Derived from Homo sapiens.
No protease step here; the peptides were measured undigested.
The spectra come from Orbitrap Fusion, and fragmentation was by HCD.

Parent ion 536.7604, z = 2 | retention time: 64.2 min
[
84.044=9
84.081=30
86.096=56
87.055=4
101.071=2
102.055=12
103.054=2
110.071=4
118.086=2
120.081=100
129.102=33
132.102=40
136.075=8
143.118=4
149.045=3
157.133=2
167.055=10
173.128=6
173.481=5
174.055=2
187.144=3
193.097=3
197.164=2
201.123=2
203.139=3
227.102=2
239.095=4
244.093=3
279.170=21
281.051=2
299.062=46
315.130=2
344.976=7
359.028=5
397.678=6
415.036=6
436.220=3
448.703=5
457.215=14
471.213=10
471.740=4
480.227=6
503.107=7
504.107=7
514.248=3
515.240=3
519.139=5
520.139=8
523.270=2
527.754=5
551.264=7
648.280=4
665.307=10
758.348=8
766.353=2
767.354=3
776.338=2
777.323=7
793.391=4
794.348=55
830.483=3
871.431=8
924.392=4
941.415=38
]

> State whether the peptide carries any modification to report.
No reportable modification.

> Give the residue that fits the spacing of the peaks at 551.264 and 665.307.
The spacing comes out at 114.043. That corresponds to asparagine (N), residue mass 114.043.

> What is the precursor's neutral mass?
Multiplying (m/z − 1.00728) by 2 gives a neutral mass of 1071.506 Da.

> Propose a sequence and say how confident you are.
1) KMGYANEFL [very high]

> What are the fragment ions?
84.044: E-H2O immonium | 84.081: K-NH3 immonium | 86.096: L/I immonium | 87.055: N immonium | 102.055: E immonium | 120.081: F immonium | 132.102: y(1) | 136.075: Y immonium | 244.093: int NE | 279.170: y(2) | 315.130: int ANE | 397.678: b(7)++ | 471.213: b(8)++ | 480.227: b(4) | 523.270: a(5) | 527.754: p-H2O++ | 551.264: b(5) | 648.280: b(6)-NH3 | 665.307: b(6) | 766.353: a(7) | 776.338: b(7)-H2O | 777.323: b(7)-NH3 | 794.348: b(7) | 924.392: b(8)-NH3 | 941.415: b(8)

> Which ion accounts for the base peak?
The signal at m/z 120.081 corresponds to F immonium, namely the immonium ion of phenylalanine.

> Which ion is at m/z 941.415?
The peak at m/z 941.415 is b(8): the first 8 residues (KMGYANEF), charge 1+.